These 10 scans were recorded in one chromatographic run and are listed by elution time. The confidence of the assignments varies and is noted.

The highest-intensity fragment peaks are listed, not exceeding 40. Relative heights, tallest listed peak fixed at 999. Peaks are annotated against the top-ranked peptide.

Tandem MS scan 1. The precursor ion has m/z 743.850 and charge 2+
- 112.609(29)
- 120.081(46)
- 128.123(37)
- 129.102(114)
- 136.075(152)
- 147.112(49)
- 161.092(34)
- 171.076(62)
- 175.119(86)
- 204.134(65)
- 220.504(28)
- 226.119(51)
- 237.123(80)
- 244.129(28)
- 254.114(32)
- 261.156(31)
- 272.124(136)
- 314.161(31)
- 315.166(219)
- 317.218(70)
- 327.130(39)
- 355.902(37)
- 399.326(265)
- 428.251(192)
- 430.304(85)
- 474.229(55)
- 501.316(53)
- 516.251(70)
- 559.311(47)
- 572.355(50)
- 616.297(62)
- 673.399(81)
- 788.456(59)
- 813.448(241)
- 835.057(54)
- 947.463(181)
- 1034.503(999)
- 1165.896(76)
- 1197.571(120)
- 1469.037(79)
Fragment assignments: 136.075: imm(Y); 161.092: a2; 171.076: b2-18; 175.119: y1; 272.124: b3-18; 501.316: y4; 572.355: y5; 673.399: y6; 947.463: y8; 1034.503: y9; 1197.571: y10
Top hit: TSTYSC[Carbamidomethyl]NTANIVR
Certainty: near certain
Order taken from the database: T1-T3, C6-N7, N10-V12

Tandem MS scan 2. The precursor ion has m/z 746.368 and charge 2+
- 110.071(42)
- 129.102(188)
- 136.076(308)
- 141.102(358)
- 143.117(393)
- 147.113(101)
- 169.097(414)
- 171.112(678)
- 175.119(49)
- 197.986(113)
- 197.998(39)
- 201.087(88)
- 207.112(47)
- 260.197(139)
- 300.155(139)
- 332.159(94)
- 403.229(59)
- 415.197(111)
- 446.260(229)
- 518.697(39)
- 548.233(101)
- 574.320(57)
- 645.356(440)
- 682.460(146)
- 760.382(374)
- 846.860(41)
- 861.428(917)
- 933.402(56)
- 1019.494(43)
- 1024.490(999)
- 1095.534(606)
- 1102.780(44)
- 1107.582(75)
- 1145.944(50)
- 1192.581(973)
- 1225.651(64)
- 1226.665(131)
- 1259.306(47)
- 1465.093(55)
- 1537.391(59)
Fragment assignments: 129.102: y1-18; 136.076: imm(Y); 141.102: int PA-28; 143.117: a2; 147.113: y1; 169.097: int PA; 171.112: b2; 201.087: int AE; 260.197: y2; 300.155: b3; 332.159: int PAY; 446.260: y4; 548.233: int PAYTD; 574.320: y5; 645.356: y6; 760.382: y7; 861.428: y8; 1024.490: y9; 1095.534: y10; 1192.581: y11
Top hit: VAEPAYTDAQGELK
Certainty: near certain
Order taken from the database: V1-A2, G11-E12

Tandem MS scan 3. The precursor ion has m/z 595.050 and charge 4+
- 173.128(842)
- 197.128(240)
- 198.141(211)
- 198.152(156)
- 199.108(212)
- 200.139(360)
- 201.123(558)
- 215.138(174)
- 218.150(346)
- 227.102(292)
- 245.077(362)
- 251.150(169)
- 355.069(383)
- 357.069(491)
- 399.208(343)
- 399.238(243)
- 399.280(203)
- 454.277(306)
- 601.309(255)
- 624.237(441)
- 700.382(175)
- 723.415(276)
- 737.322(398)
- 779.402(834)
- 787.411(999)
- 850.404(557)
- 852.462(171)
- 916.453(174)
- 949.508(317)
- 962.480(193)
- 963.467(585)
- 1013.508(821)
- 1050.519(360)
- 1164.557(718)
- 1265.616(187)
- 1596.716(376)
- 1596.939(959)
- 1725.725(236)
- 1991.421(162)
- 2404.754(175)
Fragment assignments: 173.128: a2; 200.139: y2-18; 201.123: b2; 218.150: y2; 454.277: y4; 601.309: y5; 700.382: y6; 723.415: y7-64; 787.411: y7; 916.453: y8; 949.508: y9-64; 1013.508: y9
Top hit: VTNSLILHANADDPESVM[Oxidation]HVAK
Certainty: very likely
Species: Schistosoma mansoni | Order taken from the database: V1-T2, N3-D13, H19-V20, A21-K22

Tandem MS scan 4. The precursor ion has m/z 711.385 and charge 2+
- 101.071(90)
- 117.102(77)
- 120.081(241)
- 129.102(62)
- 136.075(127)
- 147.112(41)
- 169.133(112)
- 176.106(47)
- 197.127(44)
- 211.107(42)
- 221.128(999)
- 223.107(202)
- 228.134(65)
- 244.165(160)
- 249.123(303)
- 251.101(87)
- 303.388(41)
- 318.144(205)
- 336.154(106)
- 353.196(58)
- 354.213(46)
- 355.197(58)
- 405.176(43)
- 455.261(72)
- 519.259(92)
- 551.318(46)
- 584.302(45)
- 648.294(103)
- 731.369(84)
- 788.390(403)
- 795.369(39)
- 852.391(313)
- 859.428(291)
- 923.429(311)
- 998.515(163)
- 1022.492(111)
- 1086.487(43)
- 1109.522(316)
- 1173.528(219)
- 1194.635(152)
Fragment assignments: 101.071: imm(Q); 120.081: imm(F); 129.102: y1-18; 147.112: y1; 211.107: b2-17; 228.134: b2; 551.318: y5; 998.515: y10; 1194.635: y12
Top hit: VQPVSSSSVGLFSK
Certainty: very likely
Species: Schistosoma mansoni | Order taken from the database: V1-Q2, P3-V4, S5-V9, G10-S13
Likely also present: TFSYAGFEM[Oxidation]QPK, charge 2, m/z 711.32; its peaks: 244.165: y2; 249.123: b2; 336.154: b3; 519.259: y4; 795.369: y6; 852.391: y7; 923.429: y8; 1086.487: y9; 1173.528: y10

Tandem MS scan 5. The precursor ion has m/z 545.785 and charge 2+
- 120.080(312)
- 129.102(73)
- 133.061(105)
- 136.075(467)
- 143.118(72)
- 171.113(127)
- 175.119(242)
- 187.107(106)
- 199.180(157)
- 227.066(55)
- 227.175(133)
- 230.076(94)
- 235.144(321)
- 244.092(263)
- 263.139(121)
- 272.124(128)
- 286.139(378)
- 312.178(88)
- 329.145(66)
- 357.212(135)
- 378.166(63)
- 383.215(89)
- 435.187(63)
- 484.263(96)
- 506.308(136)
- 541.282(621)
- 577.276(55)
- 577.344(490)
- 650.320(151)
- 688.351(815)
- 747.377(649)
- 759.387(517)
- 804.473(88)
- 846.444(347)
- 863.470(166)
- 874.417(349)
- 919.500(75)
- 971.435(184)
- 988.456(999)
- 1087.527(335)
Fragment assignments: 120.080: imm(F); 175.119: y1; 506.308: y4; 577.344: y5; 804.473: y7; 919.500: y8
Top hit: GNDNIAFLAR
Certainty: very likely
Species: Schistosoma mansoni | Order taken from the database: G1-N2, N4-I5, F7-A9
Likely also present: LGDVYVNDAFGTAHR, charge 3, m/z 545.60; its peaks: 171.113: b2; 286.139: b3; 312.178: y2; 383.215: y3; 484.263: y4; 541.282: y5; 688.351: y6; 759.387: y7; 874.417: y8; 988.456: y9; 1087.527: y10

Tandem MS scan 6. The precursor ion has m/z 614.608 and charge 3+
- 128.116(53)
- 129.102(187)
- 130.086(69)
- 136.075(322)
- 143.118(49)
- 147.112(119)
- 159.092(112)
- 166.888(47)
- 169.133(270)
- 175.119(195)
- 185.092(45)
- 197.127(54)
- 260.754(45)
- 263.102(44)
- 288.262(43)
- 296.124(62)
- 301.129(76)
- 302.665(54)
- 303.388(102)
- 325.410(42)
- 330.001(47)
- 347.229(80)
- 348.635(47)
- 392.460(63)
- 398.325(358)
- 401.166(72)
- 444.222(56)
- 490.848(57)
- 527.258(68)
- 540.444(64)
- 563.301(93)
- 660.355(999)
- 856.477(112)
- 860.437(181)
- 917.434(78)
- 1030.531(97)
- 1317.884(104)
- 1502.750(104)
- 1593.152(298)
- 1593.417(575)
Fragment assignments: 129.102: y1-18; 130.086: y1-17; 147.112: y1; 159.092: imm(W); 263.102: b2; 347.229: y3; 401.166: int PSES; 563.301: y5; 660.355: y6; 856.477: y8
Top hit: FDWNM[Oxidation]M[Oxidation]EPVPSESIK
Certainty: very likely
Species: Schistosoma mansoni | Order taken from the database: F1-D2, W3-E7, P8-V9, S11-E12, S13-I14

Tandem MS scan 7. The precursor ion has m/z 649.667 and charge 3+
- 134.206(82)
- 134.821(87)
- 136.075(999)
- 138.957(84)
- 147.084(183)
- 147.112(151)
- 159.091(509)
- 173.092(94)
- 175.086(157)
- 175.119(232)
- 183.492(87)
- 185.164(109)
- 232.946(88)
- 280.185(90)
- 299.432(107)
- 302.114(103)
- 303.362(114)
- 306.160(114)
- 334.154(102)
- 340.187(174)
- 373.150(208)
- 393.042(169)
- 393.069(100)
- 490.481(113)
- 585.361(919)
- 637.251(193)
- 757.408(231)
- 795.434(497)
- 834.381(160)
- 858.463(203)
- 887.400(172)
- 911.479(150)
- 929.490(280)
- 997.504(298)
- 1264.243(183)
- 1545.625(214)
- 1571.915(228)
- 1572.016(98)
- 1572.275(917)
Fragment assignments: 147.112: y1; 159.091: imm(W); 306.160: a2; 334.154: b2; 340.187: int PEL; 585.361: y5; 757.408: y7; 834.381: b7; 858.463: y8; 887.400: b8-18; 911.479: y9-18; 929.490: y9
Top hit: FWTAAQEAIATGDPELVK
Certainty: very likely
Species: Schistosoma mansoni | Order taken from the database: F1-W2, T3-E7, A8-I9, G12-D13, P14-V17

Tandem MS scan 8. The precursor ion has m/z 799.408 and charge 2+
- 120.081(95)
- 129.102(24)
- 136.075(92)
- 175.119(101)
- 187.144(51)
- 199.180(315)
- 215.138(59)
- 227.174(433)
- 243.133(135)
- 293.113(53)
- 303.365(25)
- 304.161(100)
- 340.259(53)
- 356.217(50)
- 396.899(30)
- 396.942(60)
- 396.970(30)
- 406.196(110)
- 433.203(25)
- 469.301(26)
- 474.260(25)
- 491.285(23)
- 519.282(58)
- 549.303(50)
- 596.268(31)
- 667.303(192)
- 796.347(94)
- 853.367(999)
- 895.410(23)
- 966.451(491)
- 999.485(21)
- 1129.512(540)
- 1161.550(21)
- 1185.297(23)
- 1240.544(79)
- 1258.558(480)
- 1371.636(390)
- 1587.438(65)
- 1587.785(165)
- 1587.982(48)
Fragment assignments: 136.075: imm(Y); 175.119: y1; 199.180: a2; 215.138: int LE-28; 227.174: b2; 243.133: int LE; 293.113: int EY; 304.161: y2; 340.259: b3; 356.217: int LLE; 406.196: int LEY; 433.203: y3; 469.301: b4; 519.282: int LLEY; 596.268: y4; 667.303: y5; 796.347: y6; 853.367: y7; 966.451: y8; 1129.512: y9; 1240.544: y10-18; 1258.558: y10; 1371.636: y11
Top hit: LLLEYLGEAYEER
Certainty: near certain
Order taken from the database: none

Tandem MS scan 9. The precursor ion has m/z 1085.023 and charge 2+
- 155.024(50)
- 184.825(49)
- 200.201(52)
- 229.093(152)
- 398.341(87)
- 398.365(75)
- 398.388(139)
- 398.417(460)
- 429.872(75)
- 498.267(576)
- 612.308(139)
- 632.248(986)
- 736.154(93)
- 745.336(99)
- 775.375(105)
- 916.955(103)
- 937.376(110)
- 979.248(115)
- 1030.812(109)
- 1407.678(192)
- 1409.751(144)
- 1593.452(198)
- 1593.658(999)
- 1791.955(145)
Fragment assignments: 229.093: int GGN; 498.267: y4; 612.308: y5; 632.248: b6-17; 745.336: b7-17; 775.375: y6; 1407.678: y11
Top hit: C[Carbamidomethyl]FGGNIIYDQLLYNPPER
Certainty: toss-up

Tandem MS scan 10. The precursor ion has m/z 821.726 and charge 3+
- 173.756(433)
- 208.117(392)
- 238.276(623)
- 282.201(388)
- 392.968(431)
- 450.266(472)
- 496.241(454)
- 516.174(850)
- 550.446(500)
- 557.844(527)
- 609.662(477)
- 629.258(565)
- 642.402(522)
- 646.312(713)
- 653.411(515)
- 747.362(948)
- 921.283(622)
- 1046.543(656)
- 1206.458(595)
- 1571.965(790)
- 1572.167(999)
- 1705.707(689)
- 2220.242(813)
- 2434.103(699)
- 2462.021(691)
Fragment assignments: 516.174: b5; 629.258: b6; 646.312: y6; 747.362: y7; 1046.543: y10
Top hit: [Gln->pyro-Glu]-QAADM[Oxidation]ILLDDNFASIVTGVEEGR
Certainty: toss-up

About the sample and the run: The biological material was derived from Schistosoma mansoni. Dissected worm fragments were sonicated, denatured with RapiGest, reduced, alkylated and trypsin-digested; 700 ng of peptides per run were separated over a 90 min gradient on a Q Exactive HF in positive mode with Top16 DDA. Sample conditions: material: esophageal fragment of adult worm; time: adult, 45 days after mouse infection. The protein sample was treated with trypsin for digestion. The instrument in this experiment was Q Exactive HF.